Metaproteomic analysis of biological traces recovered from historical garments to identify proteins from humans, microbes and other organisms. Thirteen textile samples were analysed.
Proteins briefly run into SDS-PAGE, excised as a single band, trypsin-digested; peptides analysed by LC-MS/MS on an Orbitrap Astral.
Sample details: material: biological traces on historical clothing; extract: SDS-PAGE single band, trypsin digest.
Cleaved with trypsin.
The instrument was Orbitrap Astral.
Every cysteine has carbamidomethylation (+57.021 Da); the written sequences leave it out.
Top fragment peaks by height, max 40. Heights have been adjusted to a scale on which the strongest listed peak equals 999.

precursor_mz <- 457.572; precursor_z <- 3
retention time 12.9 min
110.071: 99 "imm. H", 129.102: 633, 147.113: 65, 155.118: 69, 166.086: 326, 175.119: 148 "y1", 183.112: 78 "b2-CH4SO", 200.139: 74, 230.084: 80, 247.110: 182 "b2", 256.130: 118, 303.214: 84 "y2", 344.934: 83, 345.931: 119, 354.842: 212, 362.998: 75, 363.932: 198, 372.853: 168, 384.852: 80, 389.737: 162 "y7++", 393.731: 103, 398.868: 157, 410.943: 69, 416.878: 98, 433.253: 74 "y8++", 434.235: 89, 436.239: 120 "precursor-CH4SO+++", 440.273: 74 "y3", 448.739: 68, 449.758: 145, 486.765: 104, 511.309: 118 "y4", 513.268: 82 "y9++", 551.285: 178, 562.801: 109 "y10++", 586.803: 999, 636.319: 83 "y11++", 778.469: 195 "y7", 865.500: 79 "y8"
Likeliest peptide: VM[Oxidation]VCSPGLAHKR
How sure: 99%
Formula: C57H99N19O16S2 | Theoretical neutral mass: 1369.6959 Da | Bonds covered: 9 of 11 | Order taken from the database: P6-L8